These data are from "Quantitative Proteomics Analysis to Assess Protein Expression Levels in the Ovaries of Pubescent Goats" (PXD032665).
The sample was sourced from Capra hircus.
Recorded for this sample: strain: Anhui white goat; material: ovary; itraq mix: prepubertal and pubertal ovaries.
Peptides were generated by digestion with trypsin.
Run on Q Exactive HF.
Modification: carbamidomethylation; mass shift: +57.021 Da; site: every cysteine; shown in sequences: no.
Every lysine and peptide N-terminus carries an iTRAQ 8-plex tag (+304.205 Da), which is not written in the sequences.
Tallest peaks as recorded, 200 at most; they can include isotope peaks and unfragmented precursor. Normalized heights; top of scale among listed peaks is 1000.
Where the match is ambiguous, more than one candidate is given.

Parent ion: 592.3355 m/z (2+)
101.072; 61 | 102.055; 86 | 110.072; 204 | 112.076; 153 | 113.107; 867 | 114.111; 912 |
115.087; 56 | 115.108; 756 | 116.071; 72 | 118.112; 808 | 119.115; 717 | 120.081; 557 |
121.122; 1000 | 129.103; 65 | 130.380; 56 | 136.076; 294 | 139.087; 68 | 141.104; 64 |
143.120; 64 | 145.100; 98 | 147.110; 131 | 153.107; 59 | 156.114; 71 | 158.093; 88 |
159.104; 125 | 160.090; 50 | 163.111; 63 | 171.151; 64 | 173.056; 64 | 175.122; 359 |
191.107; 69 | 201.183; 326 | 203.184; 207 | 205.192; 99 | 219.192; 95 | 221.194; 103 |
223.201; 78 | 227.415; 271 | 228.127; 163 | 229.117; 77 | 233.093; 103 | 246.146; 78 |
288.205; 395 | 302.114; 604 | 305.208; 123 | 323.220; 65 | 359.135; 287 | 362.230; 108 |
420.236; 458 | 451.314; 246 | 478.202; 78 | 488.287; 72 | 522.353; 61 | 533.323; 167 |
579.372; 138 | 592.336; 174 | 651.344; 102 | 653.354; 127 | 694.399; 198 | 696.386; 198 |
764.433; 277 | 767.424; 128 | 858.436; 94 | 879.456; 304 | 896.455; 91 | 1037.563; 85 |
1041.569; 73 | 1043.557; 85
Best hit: DLYAELR
How sure: secure, 99%
Mods: only the fixed ones
Molecular formula: C46[13C]7H86N13[15N]O16
Monoisotopic mass: 1182.6551 Da
Intensity explained: 55%
Order taken from the database: none
Labelled peaks: immonium E (102.06); reporter ion (113.11); reporter ion (114.11); reporter ion (115.11); reporter ion (118.11); reporter ion (119.12); reporter ion (121.12); immonium Y (136.08); y1-NH3 (158.09); y1 (175.12); y2 (288.21); b1 (420.24); y4 (488.29); b2 (533.32); parent++ (592.34); y5 (651.34); b3 (696.39); y6 (764.43); b4 (767.42); b5 (896.46)